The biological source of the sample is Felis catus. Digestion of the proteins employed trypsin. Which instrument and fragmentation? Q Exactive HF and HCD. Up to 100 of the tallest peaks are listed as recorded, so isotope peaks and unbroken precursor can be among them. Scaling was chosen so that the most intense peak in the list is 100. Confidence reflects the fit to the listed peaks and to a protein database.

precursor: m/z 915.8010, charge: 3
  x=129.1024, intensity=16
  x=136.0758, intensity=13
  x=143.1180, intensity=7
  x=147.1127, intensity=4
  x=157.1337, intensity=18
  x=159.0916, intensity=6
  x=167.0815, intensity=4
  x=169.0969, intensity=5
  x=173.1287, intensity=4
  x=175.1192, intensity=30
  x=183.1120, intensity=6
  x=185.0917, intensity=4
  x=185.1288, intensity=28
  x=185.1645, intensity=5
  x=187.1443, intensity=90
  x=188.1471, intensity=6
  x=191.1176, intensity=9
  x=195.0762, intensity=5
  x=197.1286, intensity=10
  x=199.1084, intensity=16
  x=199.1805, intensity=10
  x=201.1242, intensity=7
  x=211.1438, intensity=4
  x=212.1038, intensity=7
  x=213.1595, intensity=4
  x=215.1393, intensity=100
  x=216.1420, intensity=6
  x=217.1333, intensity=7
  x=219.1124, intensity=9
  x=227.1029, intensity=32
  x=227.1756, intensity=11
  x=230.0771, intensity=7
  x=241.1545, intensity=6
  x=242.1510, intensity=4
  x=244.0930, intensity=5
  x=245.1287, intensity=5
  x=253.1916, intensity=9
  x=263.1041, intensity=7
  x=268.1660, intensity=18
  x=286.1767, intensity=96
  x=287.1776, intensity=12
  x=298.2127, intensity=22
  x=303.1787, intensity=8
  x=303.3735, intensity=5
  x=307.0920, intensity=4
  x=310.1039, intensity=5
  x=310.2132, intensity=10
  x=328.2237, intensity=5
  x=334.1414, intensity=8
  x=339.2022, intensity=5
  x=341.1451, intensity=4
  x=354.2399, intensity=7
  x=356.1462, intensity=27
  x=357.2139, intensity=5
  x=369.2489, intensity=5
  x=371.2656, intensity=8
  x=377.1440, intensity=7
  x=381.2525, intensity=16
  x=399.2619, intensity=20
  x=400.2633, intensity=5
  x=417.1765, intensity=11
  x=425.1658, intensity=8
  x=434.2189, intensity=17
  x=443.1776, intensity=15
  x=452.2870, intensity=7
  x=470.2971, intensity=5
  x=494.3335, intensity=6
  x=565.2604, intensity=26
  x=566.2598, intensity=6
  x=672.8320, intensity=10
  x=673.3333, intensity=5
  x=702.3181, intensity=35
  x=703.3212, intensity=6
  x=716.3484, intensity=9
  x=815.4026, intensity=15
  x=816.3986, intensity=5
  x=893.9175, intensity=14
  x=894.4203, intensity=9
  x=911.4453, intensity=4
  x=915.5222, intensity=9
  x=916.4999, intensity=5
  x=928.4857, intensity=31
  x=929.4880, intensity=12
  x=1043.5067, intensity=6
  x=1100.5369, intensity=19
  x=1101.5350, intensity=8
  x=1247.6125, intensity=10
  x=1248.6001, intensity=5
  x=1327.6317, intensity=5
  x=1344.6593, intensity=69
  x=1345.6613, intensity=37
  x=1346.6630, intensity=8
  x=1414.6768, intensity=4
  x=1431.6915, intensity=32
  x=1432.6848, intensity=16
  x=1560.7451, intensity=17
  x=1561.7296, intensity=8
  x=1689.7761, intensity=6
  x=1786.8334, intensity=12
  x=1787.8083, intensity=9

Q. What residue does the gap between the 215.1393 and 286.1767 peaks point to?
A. Between the peaks lies a gap of 71.0374, matching alanine (A), for which the residue mass is 71.0371.

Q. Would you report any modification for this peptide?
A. No, none to report.

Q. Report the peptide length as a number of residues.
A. 24 residues in total.

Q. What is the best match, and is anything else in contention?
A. TLALLAFDNPEESPFGDLLHMMQR (99%)

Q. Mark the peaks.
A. 175.1192 = y1; 303.1787 = y2; 434.2189 = y3; 565.2604 = y4; 702.3181 = y5; 815.4026 = y6; 928.4857 = y7; 1043.5067 = y8; 1100.5369 = y9; 1247.6125 = y10; 1344.6593 = y11; 672.8320 = y11^2+; 1431.6915 = y12; 716.3484 = y12^2+; 1560.7451 = y13; 1689.7761 = y14; 1786.8334 = y15; 893.9175 = y15^2+; 215.1393 = b2; 286.1767 = b3; 399.2619 = b4; 1327.6317 = y11-17; 197.1286 = b2-18; 268.1660 = b3-18; 381.2525 = b4-18; 494.3335 = b5-18; 187.1443 = a2; 371.2656 = a4; 157.1337 = internal LA-28; 167.0815 = internal SP-18; 185.0917 = internal SP; 185.1288 = internal LA; 191.1176 = internal AF-28; 199.1084 = internal PE-28; 199.1805 = internal LL-28; 212.1038 = internal NP; 217.1333 = internal PF-28; 219.1124 = internal AF; 227.1029 = internal PE; 227.1756 = internal LL; 230.0771 = internal DN; 245.1287 = internal PF; 263.1041 = internal FD; 298.2127 = internal LAL; 334.1414 = internal AFD; 341.1451 = internal NPE; 356.1462 = internal PEE; 369.2489 = internal ALLA; 377.1440 = internal FDN; 417.1765 = internal PFGD; 443.1776 = internal PEES; 188.1471 = a2 iso1; 216.1420 = b2 iso1; 287.1776 = b3 iso1; 400.2633 = b4 iso1; 566.2598 = y4 iso1; 673.3333 = y11^2+ iso1; 703.3212 = y5 iso1; 816.3986 = y6 iso1; 894.4203 = y15^2+ iso1; 929.4880 = y7 iso1; 1101.5350 = y9 iso1; 1345.6613 = y11 iso1; 1346.6630 = y11 iso2; 1432.6848 = y12 iso1

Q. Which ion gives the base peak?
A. m/z 215.1393 corresponds to b2, i.e. the first 2 residues (TL), charge 1+.